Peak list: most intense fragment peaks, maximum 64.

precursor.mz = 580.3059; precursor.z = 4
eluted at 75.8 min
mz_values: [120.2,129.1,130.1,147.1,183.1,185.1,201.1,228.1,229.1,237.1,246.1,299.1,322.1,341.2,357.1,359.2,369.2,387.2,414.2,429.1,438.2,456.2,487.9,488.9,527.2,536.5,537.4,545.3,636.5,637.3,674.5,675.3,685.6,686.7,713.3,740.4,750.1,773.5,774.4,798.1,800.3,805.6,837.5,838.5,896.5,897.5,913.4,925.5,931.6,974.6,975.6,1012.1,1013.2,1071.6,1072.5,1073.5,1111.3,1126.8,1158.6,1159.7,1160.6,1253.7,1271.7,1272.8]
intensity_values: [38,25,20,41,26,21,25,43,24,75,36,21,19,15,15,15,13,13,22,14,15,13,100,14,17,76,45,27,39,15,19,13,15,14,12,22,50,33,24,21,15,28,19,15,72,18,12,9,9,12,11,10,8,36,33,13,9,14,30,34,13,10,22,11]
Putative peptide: LDSASAFQGAVISPHYDSLLVK
Conf.: almost certain, 99%
Monoisotopic mass: 2317.1954 Da; Precursor mass error: -0.4 ppm; Explained intensity: 47%; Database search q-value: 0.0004; Precursor neutral mass: 2317.194 Da; Residues the ladder does not order: L1-A4, S5-A6, F7-Q8, G9-V11, D17-L20
Annotated peaks:
- y8++, 487.9
- y9++, 536.5
- y14++, 750.1
- y2-H2O, 228.1
- y1, 147.1
- y11++, 636.5
- imm F, 120.2
- y2, 246.1
- y9, 1071.6
- y10, 1158.6
- b6, 545.3
- y1-H2O, 129.1
- a2, 201.1
- y11, 1271.7
- y7, 837.5
- y6, 674.5
- b6-H2O, 527.2
- y3 or a4, 359.2
- b4, 387.2
- b4-H2O, 369.2
- b5-H2O, 456.2
- y8, 974.6
- y11 isotope, 1272.8
- y11-H2O, 1253.7

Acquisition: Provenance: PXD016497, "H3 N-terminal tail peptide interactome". Sample species: Xenopus laevis. The digesting enzyme was trypsin. Instrument and fragmentation method: Orbitrap Fusion, HCD. Fragments were measured at unit resolution, so match them within 0.5 m/z.